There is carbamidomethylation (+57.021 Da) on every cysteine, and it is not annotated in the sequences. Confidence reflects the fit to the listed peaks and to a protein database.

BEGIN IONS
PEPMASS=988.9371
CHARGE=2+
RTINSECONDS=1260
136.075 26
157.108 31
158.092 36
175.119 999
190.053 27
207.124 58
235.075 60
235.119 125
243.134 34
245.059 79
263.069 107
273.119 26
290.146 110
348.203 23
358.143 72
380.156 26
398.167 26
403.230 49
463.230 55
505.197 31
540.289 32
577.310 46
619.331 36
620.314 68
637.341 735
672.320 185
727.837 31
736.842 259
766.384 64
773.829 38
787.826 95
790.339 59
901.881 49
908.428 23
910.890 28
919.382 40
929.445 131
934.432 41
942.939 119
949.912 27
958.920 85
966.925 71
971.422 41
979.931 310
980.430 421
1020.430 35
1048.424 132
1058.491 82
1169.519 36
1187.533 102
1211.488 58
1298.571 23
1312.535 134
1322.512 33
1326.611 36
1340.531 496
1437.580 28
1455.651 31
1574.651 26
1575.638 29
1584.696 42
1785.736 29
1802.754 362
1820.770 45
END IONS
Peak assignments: no ion series assigned
Top candidate: no peptide assigned

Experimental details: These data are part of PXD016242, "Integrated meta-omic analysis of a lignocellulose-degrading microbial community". Recorded for this sample: organism: SEM1b microbial consortium (Ruminiclostridium thermocellum, Coprothermobacter proteolyticus, Methanothermobacter thermautotrophicus and others); material: cells from culture; medium: spruce cellulose medium; time: 23 h. The peptides result from digestion with trypsin. Acquired on Q Exactive with HCD.